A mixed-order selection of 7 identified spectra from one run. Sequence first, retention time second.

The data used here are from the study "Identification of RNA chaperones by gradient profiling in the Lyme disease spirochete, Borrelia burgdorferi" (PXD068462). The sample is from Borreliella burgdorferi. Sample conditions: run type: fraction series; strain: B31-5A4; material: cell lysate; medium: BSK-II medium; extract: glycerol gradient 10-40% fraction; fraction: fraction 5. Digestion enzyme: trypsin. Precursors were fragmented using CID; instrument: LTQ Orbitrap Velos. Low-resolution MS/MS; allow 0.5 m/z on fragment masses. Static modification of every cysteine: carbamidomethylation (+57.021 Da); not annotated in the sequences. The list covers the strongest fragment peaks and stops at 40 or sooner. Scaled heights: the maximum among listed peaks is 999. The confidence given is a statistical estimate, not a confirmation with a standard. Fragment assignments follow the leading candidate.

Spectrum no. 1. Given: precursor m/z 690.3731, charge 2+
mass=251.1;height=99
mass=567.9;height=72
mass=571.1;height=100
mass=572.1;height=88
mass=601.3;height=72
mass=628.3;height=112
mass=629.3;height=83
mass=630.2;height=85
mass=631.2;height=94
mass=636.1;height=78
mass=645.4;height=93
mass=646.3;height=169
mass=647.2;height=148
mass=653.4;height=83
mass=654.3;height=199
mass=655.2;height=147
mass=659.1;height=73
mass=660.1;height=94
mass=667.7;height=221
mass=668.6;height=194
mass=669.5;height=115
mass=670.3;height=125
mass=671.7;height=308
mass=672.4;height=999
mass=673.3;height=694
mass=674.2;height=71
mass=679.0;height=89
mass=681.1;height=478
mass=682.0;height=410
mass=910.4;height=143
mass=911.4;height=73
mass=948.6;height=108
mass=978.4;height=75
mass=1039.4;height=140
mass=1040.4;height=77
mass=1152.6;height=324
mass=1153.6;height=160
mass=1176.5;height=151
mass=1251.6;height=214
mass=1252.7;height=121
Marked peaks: y8 = 910.4, y9 = 1039.4, y10 = 1152.6, y11 = 1251.6, b6 = 672.4, b8 = 948.6, b10 = 1176.5, y10-H2O++ = 567.9, b6-H2O = 654.3, precursor-H2O++ = 681.1, y8 isotope = 911.4, y9 isotope = 1040.4, y10 isotope = 1153.6, y11 isotope = 1252.7
Leading candidate: KVIESDYIVEGK
Match probability: 0.99
Eluted at 51.3 min

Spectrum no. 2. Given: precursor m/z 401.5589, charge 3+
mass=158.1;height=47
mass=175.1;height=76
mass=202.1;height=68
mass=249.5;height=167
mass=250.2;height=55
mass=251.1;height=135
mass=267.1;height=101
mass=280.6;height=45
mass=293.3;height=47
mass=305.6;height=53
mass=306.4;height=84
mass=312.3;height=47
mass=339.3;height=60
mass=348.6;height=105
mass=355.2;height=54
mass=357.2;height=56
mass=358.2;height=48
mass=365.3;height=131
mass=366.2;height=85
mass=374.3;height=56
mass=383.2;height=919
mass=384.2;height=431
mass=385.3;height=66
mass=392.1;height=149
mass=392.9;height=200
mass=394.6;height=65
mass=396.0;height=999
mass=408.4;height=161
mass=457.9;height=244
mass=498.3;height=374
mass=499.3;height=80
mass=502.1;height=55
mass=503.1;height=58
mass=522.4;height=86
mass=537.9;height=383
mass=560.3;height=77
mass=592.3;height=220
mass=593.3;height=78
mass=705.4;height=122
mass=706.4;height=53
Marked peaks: y1 = 175.1, y2 = 312.3, y4 = 498.3, y5++ = 306.4, y10++ = 537.9, b6 = 592.3, b7 = 705.4, y1-NH3 = 158.1, y4 isotope = 499.3, b7 isotope = 706.4
Leading candidate: KAGYTAIVSHR
Match probability: 0.99
Eluted at 43.8 min

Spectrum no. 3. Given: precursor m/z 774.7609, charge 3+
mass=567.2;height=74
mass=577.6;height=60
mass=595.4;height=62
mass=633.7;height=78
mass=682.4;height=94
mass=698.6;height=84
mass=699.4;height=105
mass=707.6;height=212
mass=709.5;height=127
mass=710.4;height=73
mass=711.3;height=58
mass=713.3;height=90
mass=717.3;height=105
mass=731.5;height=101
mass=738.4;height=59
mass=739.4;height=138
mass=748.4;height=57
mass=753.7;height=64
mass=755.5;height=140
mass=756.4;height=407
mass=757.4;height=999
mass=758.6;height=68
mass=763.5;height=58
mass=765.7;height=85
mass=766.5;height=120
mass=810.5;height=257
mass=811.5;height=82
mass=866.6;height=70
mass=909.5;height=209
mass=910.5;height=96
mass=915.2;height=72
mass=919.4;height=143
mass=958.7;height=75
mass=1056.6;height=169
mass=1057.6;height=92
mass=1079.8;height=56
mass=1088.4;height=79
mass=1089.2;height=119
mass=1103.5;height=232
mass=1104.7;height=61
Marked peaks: y5 = 595.4, y6 = 709.5, y7 = 810.5, y8 = 909.5, y9 = 1056.6, b8 = 866.6, b13++ = 707.6, b14++ = 757.4, b17++ = 915.2, b18++ = 958.7, b13-H2O++ = 698.6, y6 isotope = 710.4, y7 isotope = 811.5, y8 isotope = 910.5, y9 isotope = 1057.6
Leading candidate: IGNKIQLVGDDLFVTNTSFLK
Match probability: 0.99
Eluted at 90.8 min

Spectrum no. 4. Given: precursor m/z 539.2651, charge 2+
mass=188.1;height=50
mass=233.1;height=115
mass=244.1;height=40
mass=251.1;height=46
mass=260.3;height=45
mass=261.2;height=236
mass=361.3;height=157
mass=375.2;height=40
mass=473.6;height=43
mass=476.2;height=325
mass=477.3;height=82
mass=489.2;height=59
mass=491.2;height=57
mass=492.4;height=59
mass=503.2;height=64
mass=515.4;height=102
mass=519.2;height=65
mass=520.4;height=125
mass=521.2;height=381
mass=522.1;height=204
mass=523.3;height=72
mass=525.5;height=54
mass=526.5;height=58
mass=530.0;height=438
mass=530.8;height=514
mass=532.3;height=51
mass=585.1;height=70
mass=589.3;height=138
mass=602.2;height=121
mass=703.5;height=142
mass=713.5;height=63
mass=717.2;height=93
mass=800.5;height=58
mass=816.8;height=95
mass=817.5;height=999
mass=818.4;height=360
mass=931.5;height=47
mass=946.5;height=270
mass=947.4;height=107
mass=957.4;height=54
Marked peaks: y2 = 260.3, y3 = 361.3, y4 = 476.2, y5 = 589.3, y6 = 703.5, y7 = 817.5, y8 = 946.5, b2 = 261.2, b3 = 375.2, b4 = 489.2, b5 = 602.2, b6 = 717.2, b8 = 931.5, b2-NH3 = 244.1, a2 = 233.1, precursor-H2O++ = 530.0, y4 isotope = 477.3, y8 isotope = 947.4
Leading candidate: MENNIDTLK
Match probability: 0.99
Eluted at 43.0 min

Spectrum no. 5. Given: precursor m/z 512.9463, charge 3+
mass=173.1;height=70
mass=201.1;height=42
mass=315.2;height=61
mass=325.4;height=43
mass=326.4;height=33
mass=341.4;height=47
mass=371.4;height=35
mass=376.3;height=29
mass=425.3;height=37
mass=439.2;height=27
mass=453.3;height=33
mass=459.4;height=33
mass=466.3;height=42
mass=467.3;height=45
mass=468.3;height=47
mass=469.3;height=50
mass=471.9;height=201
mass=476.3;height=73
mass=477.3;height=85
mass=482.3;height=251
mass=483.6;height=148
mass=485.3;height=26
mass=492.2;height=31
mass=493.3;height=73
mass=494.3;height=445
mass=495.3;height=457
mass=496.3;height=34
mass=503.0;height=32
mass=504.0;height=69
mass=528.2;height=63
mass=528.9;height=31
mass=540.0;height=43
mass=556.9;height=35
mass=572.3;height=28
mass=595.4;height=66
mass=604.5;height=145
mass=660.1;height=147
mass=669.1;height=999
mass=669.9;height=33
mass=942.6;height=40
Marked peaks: y3 = 425.3, y4 = 482.3, y8++ = 483.6, y9++ = 540.0, y10++ = 604.5, y11++ = 669.1, b2 = 201.1, b4 = 459.4, b5 = 572.3, b8 = 942.6, b8++ = 471.9, b10++ = 556.9, y11-H2O++ = 660.1, a2 = 173.1
Leading candidate: SLEEIIEKLGSYR
Match probability: 0.99
Eluted at 92.4 min

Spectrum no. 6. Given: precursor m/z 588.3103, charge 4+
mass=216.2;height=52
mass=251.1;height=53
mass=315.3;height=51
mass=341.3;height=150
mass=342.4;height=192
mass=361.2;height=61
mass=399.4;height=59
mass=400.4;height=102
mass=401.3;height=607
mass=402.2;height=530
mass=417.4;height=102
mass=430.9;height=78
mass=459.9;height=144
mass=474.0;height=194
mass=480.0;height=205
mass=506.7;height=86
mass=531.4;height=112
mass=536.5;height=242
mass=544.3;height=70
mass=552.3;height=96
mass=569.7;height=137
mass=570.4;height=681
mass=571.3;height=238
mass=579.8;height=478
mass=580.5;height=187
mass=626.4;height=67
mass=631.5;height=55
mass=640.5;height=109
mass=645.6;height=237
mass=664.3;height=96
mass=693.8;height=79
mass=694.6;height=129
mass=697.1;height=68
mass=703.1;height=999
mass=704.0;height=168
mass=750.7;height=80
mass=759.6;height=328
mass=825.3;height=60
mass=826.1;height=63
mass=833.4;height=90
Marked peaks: y3 = 361.2, y8++ = 480.0, y9++ = 536.5, y10++ = 579.8, y11++ = 645.6, y11+++ = 430.9, y12++ = 703.1, y13++ = 759.6, y13+++ = 506.7, b2 = 216.2, b8 = 833.4, b8++ = 417.4, b9++ = 474.0, b10++ = 531.4, b13++ = 697.1, b15++ = 825.3, b18+++ = 664.3, y5-H2O = 570.4, b12-H2O++ = 631.5, b12++ or y17+++ = 640.5, y5-H2O isotope = 571.3
Leading candidate: SKSESSNLLDMSIEKLNLSVR
Match probability: 0.99
Eluted at 86.7 min

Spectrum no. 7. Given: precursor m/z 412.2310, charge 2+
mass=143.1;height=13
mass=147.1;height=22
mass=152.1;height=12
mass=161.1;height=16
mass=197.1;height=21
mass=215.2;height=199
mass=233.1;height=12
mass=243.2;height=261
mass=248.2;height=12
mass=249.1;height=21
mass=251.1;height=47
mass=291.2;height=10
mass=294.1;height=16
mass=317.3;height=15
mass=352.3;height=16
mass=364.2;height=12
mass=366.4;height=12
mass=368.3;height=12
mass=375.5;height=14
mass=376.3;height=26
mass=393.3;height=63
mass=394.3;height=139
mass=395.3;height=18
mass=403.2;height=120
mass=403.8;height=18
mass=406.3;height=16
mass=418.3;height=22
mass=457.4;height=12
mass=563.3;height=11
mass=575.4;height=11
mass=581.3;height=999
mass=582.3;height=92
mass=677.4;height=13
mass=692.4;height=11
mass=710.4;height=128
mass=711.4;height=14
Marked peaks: y1 = 147.1, y4 = 418.3, y5 = 581.3, y6 = 710.4, b2 = 243.2, a2 = 215.2, precursor-H2O++ = 403.2, y5 isotope = 582.3, y6 isotope = 711.4
Leading candidate: LEYTGIK
Match probability: 0.95
Eluted at 43.4 min